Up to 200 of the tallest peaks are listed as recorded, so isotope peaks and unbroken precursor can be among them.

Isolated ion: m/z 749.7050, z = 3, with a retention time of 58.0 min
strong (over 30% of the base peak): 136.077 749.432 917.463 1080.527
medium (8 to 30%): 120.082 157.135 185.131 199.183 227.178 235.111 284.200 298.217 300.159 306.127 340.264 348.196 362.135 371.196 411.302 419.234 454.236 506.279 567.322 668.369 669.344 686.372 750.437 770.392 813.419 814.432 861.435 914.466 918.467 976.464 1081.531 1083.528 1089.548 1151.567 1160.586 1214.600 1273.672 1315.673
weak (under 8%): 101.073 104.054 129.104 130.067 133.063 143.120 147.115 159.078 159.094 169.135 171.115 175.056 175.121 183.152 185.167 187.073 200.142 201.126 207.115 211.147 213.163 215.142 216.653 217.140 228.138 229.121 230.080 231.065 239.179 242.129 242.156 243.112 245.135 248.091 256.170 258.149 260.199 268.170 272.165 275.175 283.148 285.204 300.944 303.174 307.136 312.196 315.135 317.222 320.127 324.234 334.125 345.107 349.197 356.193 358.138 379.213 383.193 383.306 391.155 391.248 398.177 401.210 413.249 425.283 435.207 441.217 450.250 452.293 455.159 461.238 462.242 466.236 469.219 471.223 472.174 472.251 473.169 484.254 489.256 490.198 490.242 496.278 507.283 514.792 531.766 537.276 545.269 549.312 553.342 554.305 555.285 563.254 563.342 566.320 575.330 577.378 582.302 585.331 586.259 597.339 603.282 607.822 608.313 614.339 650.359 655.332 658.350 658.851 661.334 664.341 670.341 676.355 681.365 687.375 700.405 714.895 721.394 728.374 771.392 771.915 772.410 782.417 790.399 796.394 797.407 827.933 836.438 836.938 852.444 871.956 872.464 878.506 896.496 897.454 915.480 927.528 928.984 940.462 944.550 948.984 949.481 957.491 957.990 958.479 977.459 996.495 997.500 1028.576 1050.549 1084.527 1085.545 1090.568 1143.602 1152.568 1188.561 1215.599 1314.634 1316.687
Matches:
1) M(+15.99)WGNAENLTADTLNHLAGFR, probability 90%
Modified residues: oxidation on M1; Theoretical neutral mass: 2246.0539 Da; Precursor neutral mass: 2246.093 Da; Order not fixed by the main ion series: M1-W2, L13-N14, G18-F19
Ions assigned: immonium M (104.054), immonium F (120.082), immonium W (159.094), y1+ (175.121), a2+ (306.127), b2+ (334.125), y3+ (379.213), b3+ (391.155), y4+ (450.250), y9-NH3++ (506.279), y9++ (514.792), y5+ (563.342), y11++ (607.822), y12++ (658.350), y12++ M+1 (658.851), y6+ (700.405), y13++ (714.895), y14++ (771.915), y7-NH3+ (797.407), y15-NH3++ (827.933), y15++ (836.438), y15++ M+1 (836.938), y16++ (871.956), y16++ M+1 (872.464), y8+ (927.528), y17++ (928.984), y18-NH3++ (948.984), y18-NH3++ M+1 (949.481), y18++ (957.491), y18++ M+1 (957.990), y9+ (1028.576), y10+ (1143.602)
Further peaks fit a co-eluting peptide: ILLALDANLQEMR [z=2] - b2+ (227.178), b3+ (340.264), b4+ (411.302), y3+ (435.207), y5+ (676.355), y6+ (790.399), y7+ (861.435), y8+ (976.464), y9+ (1089.548), y10+ (1160.586), y11+ (1273.672)

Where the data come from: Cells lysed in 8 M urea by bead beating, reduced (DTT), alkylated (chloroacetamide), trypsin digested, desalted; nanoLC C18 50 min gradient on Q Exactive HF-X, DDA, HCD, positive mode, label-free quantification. Recorded for this sample: material: bacterial cells; medium: meat simulation medium; time: exponential growth phase. Proteins were digested with trypsin. Spectra from Q Exactive HF-X, fragmentation method HCD.